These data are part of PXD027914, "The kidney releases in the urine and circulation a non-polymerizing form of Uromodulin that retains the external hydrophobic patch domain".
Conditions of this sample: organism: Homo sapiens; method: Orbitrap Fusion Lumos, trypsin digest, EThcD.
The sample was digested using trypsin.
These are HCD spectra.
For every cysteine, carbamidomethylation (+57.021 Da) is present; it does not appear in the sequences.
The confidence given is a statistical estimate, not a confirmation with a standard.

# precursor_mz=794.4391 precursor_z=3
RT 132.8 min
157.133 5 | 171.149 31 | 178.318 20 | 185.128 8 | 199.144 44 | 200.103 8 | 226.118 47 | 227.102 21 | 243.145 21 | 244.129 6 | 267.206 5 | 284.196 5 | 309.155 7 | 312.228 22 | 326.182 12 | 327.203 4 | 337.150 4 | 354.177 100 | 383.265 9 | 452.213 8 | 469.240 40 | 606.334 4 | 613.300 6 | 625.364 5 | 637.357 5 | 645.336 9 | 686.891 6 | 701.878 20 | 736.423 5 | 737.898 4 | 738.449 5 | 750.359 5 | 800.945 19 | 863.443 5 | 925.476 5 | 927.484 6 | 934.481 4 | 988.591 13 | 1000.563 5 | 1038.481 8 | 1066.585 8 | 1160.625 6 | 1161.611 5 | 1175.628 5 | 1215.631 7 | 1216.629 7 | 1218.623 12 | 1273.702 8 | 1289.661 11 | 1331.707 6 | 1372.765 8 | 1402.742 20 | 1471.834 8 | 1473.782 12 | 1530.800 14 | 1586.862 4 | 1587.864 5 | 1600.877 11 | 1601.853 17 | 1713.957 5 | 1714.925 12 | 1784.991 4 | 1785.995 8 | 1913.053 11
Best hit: VVIAGGQLLHPGMVVEIAQPGAQP 99%
PTMs: none
Calculated mass: 2380.2937 Da
Intensity explained: 60%
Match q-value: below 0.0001
Measured neutral mass: 2380.295 Da
Order not fixed by the main ion series: G5-Q7, L9-H10, P11-M13, P20-A22, Q23-P24
Assigned peaks: 354.177 y4-H2O; 226.118 y2-H2O; 199.144 b2; 469.240 y5; 171.149 a2; 312.228 b3; 227.102 y2-NH3; 800.945 b16 2+; 988.591 b10; 1913.053 b19; 1600.877 b16; 383.265 b4; 452.213 y5-NH3; 1372.765 b14; 1785.995 b18 M+1; 1471.834 b15; 1273.702 b13; 613.300 internal-PGMVVE; 686.891 b14 2+; 244.129 y2; 284.196 internal-VIA; 738.449 b8; 625.364 b7; 1713.957 b17; 736.423 b15 2+; 637.357 b13 2+; 1784.991 b18; 934.481 y18-NH3 2+